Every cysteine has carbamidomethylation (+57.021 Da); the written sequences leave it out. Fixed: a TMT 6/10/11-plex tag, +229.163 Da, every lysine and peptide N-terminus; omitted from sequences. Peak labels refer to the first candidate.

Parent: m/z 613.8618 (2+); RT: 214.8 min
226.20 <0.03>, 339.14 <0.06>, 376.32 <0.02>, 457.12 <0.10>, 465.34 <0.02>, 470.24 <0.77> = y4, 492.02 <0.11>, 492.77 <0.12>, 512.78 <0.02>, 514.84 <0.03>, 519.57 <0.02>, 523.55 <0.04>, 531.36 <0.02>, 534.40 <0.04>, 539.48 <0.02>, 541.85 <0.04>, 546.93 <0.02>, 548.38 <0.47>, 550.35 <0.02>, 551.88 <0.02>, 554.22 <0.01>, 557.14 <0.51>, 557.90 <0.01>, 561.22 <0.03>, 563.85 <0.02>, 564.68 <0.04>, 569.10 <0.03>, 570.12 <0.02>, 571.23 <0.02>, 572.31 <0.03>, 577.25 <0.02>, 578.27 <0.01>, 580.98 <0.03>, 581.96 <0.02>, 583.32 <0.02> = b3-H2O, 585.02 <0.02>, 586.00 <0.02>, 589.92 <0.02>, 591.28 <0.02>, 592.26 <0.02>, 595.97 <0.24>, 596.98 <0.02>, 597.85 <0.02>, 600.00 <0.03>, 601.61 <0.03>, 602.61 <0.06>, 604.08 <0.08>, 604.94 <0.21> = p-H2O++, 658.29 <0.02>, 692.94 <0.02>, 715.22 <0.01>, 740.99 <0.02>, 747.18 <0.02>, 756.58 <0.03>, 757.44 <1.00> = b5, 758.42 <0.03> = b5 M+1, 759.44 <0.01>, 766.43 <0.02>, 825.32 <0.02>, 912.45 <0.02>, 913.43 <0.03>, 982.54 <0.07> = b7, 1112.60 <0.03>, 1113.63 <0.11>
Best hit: IEEGVPQLL, good, 90%
PTMs: only the fixed ones
Monoisotopic mass: 1225.7121 Da
Precursor mass error: -2.5 ppm
Intensity explained: 42%
Bond coverage: 2 of 8
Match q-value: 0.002
Specificity: one end was not made by the enzyme
Stretches of unproven order: I1-V5, P6-Q7

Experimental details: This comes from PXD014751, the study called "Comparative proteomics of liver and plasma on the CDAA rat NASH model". Source organism: Rattus norvegicus. The sample: strain: Han Wistar (RjHan:WI); time: 12 weeks on diet; diet: CDAA and CSAA animals mixed in one TMT plex. Proteins were subjected to digestion with trypsin. Instrument and fragmentation method: Orbitrap Fusion Lumos, CID. Fragments were measured at unit resolution, so match them within 0.5 m/z.